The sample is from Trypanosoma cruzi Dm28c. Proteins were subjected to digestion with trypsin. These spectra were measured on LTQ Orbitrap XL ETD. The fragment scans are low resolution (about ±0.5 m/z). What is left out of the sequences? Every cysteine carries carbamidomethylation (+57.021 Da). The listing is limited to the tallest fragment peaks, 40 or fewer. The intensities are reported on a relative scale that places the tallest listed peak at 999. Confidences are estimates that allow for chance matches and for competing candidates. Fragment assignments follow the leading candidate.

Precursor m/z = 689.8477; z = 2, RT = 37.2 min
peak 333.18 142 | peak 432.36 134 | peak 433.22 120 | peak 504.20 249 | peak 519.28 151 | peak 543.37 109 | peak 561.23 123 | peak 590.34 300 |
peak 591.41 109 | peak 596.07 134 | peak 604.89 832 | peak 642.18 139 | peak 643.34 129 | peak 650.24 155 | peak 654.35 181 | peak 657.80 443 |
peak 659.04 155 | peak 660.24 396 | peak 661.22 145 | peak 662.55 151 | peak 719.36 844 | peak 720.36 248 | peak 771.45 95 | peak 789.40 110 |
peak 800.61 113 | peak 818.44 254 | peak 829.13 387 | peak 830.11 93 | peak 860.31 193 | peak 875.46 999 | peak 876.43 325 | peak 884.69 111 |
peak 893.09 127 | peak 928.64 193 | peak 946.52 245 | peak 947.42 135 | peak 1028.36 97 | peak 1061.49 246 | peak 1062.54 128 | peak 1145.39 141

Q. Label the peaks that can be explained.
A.
  333.18 y3
  432.36 y4
  504.20 b5
  519.28 y5
  561.23 b6
  590.34 y6
  591.41 y6 iso1
  604.89 y12++
  642.18 b7-H2O
  654.35 y13++
  660.24 b7
  661.22 b7 iso1
  719.36 y7
  720.36 y7 iso1
  789.40 b8
  818.44 y8
  860.31 b9
  875.46 y9
  876.43 y9 iso1
  946.52 y10
  1028.36 b11-H2O
  1061.49 y11
  1062.54 y11 iso1
  1145.39 b12

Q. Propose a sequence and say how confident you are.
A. AVM(+15.99)DAGVEASVVSK, probability 0.99